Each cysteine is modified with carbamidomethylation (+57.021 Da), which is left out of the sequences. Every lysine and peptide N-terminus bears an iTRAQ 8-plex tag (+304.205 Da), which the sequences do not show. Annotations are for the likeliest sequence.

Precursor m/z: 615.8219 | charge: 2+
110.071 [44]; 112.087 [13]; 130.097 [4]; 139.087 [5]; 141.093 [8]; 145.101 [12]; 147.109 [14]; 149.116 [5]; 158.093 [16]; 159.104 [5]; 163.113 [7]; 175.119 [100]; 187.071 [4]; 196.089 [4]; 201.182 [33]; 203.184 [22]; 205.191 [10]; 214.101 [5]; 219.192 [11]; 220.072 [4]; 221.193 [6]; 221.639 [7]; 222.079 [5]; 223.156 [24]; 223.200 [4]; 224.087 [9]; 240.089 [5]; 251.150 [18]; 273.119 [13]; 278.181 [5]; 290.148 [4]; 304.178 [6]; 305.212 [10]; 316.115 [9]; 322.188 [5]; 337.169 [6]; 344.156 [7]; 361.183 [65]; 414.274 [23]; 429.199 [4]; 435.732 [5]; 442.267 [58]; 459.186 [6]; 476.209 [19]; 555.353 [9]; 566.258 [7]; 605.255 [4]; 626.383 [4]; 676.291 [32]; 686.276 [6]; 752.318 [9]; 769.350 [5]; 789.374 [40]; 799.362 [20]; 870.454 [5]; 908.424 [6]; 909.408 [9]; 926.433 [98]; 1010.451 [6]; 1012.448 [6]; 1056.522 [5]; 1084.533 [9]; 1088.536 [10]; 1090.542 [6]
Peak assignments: 175.119 (y1) | 361.183 (y3) | 442.267 (b1) | 110.071 (imm. H) | 789.374 (y7) | 676.291 (y6) | 414.274 (a1) | 476.209 (y4) | 158.093 (y1-NH3) | 273.119 (y2-NH3) | 112.087 (imm. R-NH3) | 305.212 (intact tag) | 316.115 (int AED) | 555.353 (b2) | 344.156 (y3-NH3) | 459.186 (y4-NH3) | 435.732 (b5++) | 1056.522 (b7) | 870.454 (b5) | 290.148 (y2) | 626.383 (b3) | 429.199 (int IAED) | 605.255 (y5) | 187.071 (int DA)
Proposed peptide: HIAEDADR
P(correct): 0.99
PTMs: only the fixed ones
Share of listed intensity explained: 53%
Bonds covered: 7 of 7
Neutral mass: 1229.629 Da

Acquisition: Taxon: Capra hircus. The sample: strain: Anhui white goat; material: ovary; itraq mix: prepubertal and pubertal ovaries. Proteolysis: trypsin. Analysis was carried out on Q Exactive HF.